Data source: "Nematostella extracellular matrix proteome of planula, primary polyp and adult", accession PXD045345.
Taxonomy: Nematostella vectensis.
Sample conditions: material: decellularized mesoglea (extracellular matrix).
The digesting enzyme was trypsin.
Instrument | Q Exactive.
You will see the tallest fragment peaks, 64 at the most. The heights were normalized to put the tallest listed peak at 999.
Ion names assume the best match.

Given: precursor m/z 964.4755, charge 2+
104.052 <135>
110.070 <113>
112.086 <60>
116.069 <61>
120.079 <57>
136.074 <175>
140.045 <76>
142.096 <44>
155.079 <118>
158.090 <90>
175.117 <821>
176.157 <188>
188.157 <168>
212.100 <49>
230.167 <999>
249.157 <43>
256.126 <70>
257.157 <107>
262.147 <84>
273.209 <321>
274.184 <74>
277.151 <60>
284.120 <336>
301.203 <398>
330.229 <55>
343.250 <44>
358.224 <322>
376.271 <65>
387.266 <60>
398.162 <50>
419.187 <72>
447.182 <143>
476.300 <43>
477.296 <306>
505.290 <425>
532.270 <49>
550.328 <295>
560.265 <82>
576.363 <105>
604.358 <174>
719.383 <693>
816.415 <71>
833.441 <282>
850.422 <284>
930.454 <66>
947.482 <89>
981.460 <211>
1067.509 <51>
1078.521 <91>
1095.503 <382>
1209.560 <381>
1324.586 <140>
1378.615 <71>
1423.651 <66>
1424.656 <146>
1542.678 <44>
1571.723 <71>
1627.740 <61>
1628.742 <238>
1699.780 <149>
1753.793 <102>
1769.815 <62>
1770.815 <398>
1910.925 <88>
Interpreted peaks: imm. M 104.052 | imm. R-NH3 112.086 | imm. F 120.079 | imm. Y 136.074 | internal PG 155.079 | y1-NH3 158.090 | y1 175.117 | internal NP 212.100 | tag ion 230.167 | internal YL-CO 249.157 | y2-NH3 257.157 | a1 273.209 | y2 274.184 | internal YL 277.151 | internal PGE 284.120 | b1 301.203 | a2 330.229 | b2 358.224 | y3 387.266 | internal NPGE 398.162 | internal GFVD 419.187 | internal PGEY 447.182 | a3 477.296 | b3 505.290 | y4 550.328 | internal PGEYL 560.265 | a4 576.363 | b4 604.358 | b5 719.383 | y7-NH3 816.415 | y7 833.441 | b6 850.422 | y8-NH3 930.454 | y8 947.482 | b7 981.460 | a8 1067.509 | y9 1078.521 | b8 1095.503 | y10 1209.560 | y11 1324.586 | b11 1378.615 | y12 1423.651 | y14 1627.740
Top hit: (tmt)-AGFVDMMNPGEYLVR 99%
Modifications: a TMT 6/10/11-plex tag on the N-terminus
Formula: C83[13C]4H135N20[15N]O24S2
Mass error: -8.8 ppm
Protein match: Uncharacterized protein (NEMVEDRAFT_v1g243138, A7S650)
Location: 143-157
Order not shown by the fragments: P9-E11